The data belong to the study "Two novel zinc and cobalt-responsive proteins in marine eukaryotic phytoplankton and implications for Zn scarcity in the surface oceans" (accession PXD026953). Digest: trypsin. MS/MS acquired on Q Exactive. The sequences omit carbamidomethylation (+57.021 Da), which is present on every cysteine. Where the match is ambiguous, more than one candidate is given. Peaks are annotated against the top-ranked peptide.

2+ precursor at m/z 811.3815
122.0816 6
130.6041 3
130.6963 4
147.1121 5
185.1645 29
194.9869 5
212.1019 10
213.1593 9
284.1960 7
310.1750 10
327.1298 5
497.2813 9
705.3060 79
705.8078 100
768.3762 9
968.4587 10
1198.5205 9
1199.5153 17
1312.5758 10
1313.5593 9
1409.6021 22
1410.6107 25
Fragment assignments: 147.1121 [y1 +K]; 310.1750 [y2 +Y]; 768.3762 [y6]; 968.4587 [y8 +AE]; 1198.5205 [y10 +DD]; 1409.6021 [y12 +PN]; 705.3060 [y12(2+)]; 213.1593 [b2 +IV]; 1199.5153 [b11]; 1312.5758 [b12 +I]; 185.1645 [a2]; 212.1019 [int(PN)]; 327.1298 [int(PND)]; 705.8078 [y12(2+)+i]; 1410.6107 [y12+i]
Candidates, best first:
1) IVPNDDAESEEIYK 99%
Modifications: none | Molecular formula: C70H108N16O28 | Calculated mass: 1620.7519 Da | Explained intensity: 89% | Bonds covered: 7 of 13 | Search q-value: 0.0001 | Observed mass: 1620.748 Da